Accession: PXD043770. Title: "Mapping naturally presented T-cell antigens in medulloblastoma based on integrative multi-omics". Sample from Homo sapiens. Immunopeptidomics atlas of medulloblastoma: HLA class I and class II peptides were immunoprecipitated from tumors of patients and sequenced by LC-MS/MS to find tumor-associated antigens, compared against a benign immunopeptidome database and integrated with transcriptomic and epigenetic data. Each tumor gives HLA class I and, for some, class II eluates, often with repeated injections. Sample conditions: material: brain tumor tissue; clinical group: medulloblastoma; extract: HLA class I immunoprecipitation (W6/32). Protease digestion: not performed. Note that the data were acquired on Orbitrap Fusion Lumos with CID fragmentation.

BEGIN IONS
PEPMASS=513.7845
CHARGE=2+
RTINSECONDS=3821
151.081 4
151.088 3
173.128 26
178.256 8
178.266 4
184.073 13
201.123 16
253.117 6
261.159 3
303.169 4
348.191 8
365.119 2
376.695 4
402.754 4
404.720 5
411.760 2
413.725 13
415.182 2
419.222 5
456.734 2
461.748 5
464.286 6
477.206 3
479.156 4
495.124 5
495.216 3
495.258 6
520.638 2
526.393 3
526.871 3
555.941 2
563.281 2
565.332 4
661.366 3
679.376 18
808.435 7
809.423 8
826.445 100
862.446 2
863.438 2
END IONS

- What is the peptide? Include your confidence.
  #1 SLFNTGFLK 0.99

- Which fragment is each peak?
  464.286 = y4, 565.332 = y5, 679.376 = y6, 826.445 = y7, 413.725 = y7^2, 201.123 = b2, 348.191 = b3, 563.281 = b5, 661.366 = y6-18, 808.435 = y7-18, 809.423 = y7-17, 404.720 = y7-18^2, 862.446 = b8-18, 173.128 = a2, 261.159 = int(LF)